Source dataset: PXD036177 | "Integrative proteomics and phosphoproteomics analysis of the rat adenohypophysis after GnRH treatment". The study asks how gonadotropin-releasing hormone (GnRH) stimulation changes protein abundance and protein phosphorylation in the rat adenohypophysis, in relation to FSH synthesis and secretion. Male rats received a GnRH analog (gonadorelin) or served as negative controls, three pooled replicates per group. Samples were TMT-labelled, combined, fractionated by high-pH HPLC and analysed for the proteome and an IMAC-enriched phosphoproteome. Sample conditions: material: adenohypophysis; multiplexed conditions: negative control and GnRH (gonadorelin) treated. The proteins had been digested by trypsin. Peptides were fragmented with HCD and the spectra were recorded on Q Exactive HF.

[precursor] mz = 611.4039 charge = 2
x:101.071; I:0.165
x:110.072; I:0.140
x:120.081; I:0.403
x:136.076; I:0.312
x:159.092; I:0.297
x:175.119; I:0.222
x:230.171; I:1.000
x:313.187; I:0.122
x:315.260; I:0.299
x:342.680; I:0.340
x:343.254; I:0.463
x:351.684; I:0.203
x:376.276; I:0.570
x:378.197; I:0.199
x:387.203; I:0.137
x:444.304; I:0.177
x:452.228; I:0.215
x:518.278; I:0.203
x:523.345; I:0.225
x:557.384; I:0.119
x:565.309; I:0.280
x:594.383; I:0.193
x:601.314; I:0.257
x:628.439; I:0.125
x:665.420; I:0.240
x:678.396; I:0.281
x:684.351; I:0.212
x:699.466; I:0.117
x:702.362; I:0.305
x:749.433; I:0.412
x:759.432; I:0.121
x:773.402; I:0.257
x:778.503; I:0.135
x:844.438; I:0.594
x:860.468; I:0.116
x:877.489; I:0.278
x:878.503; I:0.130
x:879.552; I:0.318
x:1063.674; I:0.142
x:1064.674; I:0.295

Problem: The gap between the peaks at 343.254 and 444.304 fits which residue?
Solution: The match is threonine (T): gap 101.050, residue mass 101.048.

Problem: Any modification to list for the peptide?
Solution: Modified: yes (a TMT 6/10/11-plex tag on the N-terminus and a TMT 6/10/11-plex tag on K7).

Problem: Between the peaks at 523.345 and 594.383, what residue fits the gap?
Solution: The match is alanine (A): gap 71.038, residue mass 71.037.

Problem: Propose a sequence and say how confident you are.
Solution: [TMT6plex]-ITLAAFK[TMT6plex] (confidence 99%)

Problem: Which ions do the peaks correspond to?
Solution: 120.081 is immonium F, 230.171 is whole tag, 315.260 is a1, 343.254 is b1, 376.276 is y1, 444.304 is b2, 523.345 is y2, 557.384 is b3, 594.383 is y3, 665.420 is y4, 699.466 is b5, 778.503 is y5, 879.552 is y6

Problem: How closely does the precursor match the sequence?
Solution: From the calculated m/z, 611.4022, an error of +2.8 ppm follows.

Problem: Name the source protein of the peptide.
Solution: Ubiquitin carboxyl-terminal hydrolase 47 (Usp47, A0A8I6A571), residues 1080 to 1086.

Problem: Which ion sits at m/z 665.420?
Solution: m/z 665.420: y4, the last 4 residues (AAFK), charge 1+.